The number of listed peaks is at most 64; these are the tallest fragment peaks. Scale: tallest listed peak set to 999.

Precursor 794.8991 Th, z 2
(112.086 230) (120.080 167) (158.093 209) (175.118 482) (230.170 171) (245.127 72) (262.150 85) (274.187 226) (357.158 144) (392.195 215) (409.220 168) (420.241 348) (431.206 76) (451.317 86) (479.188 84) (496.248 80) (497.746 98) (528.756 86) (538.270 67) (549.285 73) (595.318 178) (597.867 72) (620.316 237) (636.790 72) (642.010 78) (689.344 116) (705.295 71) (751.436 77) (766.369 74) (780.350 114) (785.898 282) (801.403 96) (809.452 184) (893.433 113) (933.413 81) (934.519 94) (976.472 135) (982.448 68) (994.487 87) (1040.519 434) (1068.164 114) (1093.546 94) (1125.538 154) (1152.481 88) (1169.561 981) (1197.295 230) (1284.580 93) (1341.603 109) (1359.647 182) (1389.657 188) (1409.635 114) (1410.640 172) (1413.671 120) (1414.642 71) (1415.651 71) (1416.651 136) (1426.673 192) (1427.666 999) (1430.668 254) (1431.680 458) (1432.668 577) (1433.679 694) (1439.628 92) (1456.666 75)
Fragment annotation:
mz,ion
175.118,y1+ +R
262.150,y2+ +S
409.220,y3+ +F
496.248,y4+ +S
595.318,y5+ +V
809.452,y7+ +LT
1040.519,y9+ +AC[Carbamidomethyl]
1169.561,y10+ +E
420.241,b1+ +[TMTpro]-D
549.285,b2+ +E
620.316,b3+ +A
780.350,b4+ +C[Carbamidomethyl]
893.433,b5+ +L
994.487,b6+ +T
1093.546,b7+ +V
158.093,y1-NH3+
245.127,y2-NH3+
392.195,y3-NH3+
976.472,b6-H2O+
785.898,precursor-H2O++
112.086,Imm-R-NH3
120.080,Imm-F
Candidate: [TMTpro]-DEAC[Carbamidomethyl]LTVSFSR
Conf.: confident, 99%
Elemental formula: C61[13C]7H110N16[15N]2O23S
Theoretical neutral mass: 1587.7887 Da
Share of listed intensity explained: 41%
Backbone bonds with an ion: 10 of 10
From protein: Geranylgeranyl transferase type-2 subunit alpha (RABGGTA, Q92696)
Species: Homo sapiens
Measured neutral mass: 1587.784 Da

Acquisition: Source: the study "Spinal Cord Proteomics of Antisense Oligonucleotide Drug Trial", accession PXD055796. This one is from Homo sapiens. Enzymatic digestion was performed using trypsin. Data were collected with HCD fragmentation on Orbitrap Astral.